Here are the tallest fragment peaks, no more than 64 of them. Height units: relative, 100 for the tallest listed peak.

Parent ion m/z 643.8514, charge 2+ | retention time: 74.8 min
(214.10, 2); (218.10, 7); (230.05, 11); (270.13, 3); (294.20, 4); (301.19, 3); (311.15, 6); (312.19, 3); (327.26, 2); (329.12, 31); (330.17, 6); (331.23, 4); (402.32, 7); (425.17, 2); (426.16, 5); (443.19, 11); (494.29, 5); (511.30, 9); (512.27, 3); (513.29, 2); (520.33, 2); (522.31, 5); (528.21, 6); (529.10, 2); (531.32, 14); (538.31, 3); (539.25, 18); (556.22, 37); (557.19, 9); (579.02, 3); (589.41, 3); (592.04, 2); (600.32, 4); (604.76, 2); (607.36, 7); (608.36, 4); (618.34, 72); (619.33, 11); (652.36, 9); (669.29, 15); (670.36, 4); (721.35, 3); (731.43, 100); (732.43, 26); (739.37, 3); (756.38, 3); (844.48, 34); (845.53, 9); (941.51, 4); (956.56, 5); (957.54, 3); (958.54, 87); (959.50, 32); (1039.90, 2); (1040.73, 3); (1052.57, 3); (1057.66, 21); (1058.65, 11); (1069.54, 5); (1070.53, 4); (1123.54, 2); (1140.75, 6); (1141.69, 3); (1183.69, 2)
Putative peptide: NDVNLISEAIAK
Certainty: near certain
PTMs: none
Monoisotopic mass: 1285.6878 Da
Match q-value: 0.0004
Source protein: transketolase (tktA, Q600M4)
Residues: 215-226
Protein's organism: Mesomycoplasma hyopneumoniae
Precursor neutral mass: 1285.688 Da
Identified fragments:
(214.10, 2) unknown; (218.10, 7) y2; (230.05, 11) b2; (270.13, 3) unknown; (294.20, 4) unknown; (301.19, 3) unknown; (311.15, 6) b3-H2O; (312.19, 3) unknown; (327.26, 2) unknown; (329.12, 31) b3; (330.17, 6) unknown; (331.23, 4) y3; (402.32, 7) y4; (425.17, 2) b4-H2O; (426.16, 5) b4-NH3; (443.19, 11) b4; (494.29, 5) unknown; (511.30, 9) unknown; (512.27, 3) unknown; (513.29, 2) unknown; (520.33, 2) unknown; (522.31, 5) unknown; (528.21, 6) a5; (529.10, 2) unknown; (531.32, 14) y5; (538.31, 3) b5-H2O; (539.25, 18) b5-NH3; (556.22, 37) b5; (557.19, 9) b5 isotope; (579.02, 3) unknown; (589.41, 3) unknown; (592.04, 2) unknown; (600.32, 4) y6-H2O; (604.76, 2) unknown; (607.36, 7) unknown; (608.36, 4) unknown; (618.34, 72) y6; (619.33, 11) y6 isotope; (652.36, 9) b6-NH3; (669.29, 15) b6; (670.36, 4) b6 isotope; (721.35, 3) unknown; (731.43, 100) y7; (732.43, 26) y7 isotope; (739.37, 3) b7-NH3; (756.38, 3) b7; (844.48, 34) y8; (845.53, 9) y8 isotope; (941.51, 4) y9-NH3; (956.56, 5) b9; (957.54, 3) b9 isotope; (958.54, 87) y9; (959.50, 32) y9 isotope; (1039.90, 2) unknown; (1040.73, 3) unknown; (1052.57, 3) b10-NH3; (1057.66, 21) y10; (1058.65, 11) y10 isotope; (1069.54, 5) b10; (1070.53, 4) b10 isotope; (1123.54, 2) b11-NH3; (1140.75, 6) unknown; (1141.69, 3) unknown; (1183.69, 2) unknown

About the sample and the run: Organisms in this study: Mesomycoplasma hyopneumoniae 232 and Mycoplasma feriruminatoris. Recorded for this sample: strain: 232; material: cells; medium: Hayflick medium without glucose with 0.5% sodium pyruvate; time: 48 h growth. Peptides were produced with trypsin as the protease. Instrument = LTQ Orbitrap Velos; fragmentation = CID. Fragment tolerance: 0.5 m/z.